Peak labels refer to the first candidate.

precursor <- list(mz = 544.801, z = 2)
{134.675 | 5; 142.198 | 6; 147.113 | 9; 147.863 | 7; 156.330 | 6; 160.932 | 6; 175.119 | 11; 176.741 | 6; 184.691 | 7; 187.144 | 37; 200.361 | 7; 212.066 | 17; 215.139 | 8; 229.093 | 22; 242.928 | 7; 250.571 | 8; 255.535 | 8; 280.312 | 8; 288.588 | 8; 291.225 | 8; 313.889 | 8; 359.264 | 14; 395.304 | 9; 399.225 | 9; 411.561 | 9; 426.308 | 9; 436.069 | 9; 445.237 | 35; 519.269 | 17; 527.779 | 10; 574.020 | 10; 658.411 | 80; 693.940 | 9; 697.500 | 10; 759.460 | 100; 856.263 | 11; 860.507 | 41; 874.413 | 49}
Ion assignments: y1 +K 147.11, y3 +VI 359.26, y6 +GEI 658.41, y7 +T 759.46, y8 +T 860.51, b2 +NN 229.09, b2-NH3 212.07, int(GEIV) 399.23
Leading candidate: NNTTGEIVIK (confidence 99%)
Theoretical neutral mass: 1087.5873 Da | Cleavages seen: 5 of 9 | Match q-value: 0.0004 | Precursor neutral mass: 1087.587 Da | Order not shown by the fragments: G5-I7, V8-I9

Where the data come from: Sample source (organism): Arabidopsis thaliana. Sample conditions: strain: Col-0; extract: anti-YFP co-immunoprecipitate. Protein digestion was performed with trypsin. Instrument = Q Exactive. Processing: isotope clusters collapsed and converted to charge 1; other peaks left as measured.